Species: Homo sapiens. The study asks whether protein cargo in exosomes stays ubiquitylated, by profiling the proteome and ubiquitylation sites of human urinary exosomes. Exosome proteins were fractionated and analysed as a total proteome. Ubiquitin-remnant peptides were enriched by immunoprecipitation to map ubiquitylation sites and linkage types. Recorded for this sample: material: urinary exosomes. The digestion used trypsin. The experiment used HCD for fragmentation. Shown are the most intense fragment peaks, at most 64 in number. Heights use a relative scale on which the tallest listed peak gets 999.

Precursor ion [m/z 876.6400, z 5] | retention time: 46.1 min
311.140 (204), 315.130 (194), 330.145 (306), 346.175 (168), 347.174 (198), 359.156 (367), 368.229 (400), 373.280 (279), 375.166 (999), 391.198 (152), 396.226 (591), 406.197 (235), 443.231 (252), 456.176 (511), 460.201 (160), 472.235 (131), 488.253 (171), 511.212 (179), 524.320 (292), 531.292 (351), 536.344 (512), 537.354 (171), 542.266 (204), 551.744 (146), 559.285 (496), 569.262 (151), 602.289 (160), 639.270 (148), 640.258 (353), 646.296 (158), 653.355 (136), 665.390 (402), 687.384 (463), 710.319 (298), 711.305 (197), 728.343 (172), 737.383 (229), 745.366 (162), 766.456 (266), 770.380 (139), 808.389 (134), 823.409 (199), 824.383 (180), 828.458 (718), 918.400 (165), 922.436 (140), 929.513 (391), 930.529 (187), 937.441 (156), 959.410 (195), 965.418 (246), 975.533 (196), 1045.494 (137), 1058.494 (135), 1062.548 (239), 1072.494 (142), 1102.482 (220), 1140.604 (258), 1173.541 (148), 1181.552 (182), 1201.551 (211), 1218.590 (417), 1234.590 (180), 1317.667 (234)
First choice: LEKPQGLYPNYLNPSSGQWGQHHVSVGGLGDSFYEYLLK as its M+1 isotope
Estimated confidence: good
Mods: none
Elemental formula: C202H293N51O59
Protein: Mannosyl-oligosaccharide 1,2-alpha-mannosidase IA (MAN1A1, P33908)
Neutral mass: 4378.164 Da (M+1 peak)
Identified fragments:
ion	m/z
y3	373.280
internal-YPN	375.166
internal-NYL	391.198
internal-PQGL	396.226
internal-EYL	406.197
internal-YEY	456.176
internal-GQHH	460.201
internal-LYPN	488.253
y4	536.344
internal-PQGLY	559.285
internal-YEYL	569.262
internal-PNYLN	602.289
b6	653.355
y5	665.390
b7	766.456
y6	828.458
b8	929.513
y7	975.533
y8	1062.548
b10	1140.604
y10	1234.590